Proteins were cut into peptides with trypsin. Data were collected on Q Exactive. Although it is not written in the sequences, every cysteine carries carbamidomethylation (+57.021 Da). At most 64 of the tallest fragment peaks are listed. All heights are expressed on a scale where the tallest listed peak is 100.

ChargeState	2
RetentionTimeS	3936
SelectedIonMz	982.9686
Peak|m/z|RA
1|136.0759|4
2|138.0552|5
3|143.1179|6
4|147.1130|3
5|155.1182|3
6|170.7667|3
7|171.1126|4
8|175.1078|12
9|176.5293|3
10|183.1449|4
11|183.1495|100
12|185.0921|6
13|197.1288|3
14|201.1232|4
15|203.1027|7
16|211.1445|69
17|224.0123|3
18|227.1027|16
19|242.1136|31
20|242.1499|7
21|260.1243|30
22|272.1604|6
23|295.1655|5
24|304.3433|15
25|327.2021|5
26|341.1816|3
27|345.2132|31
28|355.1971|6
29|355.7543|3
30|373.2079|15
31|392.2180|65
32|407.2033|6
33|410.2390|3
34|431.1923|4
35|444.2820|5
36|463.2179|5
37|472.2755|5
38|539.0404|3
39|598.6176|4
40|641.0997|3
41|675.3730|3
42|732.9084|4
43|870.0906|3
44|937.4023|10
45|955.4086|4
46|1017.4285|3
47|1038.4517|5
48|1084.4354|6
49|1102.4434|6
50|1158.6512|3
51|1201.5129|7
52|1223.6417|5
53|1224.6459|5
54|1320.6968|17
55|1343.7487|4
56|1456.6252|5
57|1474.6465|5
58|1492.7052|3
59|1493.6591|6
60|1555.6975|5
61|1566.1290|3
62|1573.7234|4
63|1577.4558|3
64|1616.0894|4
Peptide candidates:
1. TTGIVM(ox)DSGDGVSHTVPIY (0.85)
2. TTGIVMDSGDGVSH(ox)TVPIY (0.05)
These differ only in where the modification sits.
Modified residues: oxidation on M6 | Calculated mass: 1963.9197 Da | Precursor error: +1.5 ppm | Matched intensity: 39% | Cleavages seen: 7 of 18 | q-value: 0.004 | Termini: one end was not made by the enzyme | Residues the ladder does not order: M6-T15, I18-Y19
Assigned peaks under the best match: 295.1655: y_2, 392.2180: y_3, 1493.6591: y_14, 203.1027: b_2, 260.1243: b_3, 373.2079: b_4, 472.2755: b_5, 1474.6465: b_15, 1573.7234: b_16, 185.0921: b_2-H2O, 242.1136: b_3-H2O, 355.1971: b_4-H2O, 1456.6252: b_15-H2O, 1555.6975: b_16-H2O, 175.1078: a_2, 345.2132: a_4, 444.2820: a_5, 272.1604: int TGI, 136.0759: Y immonium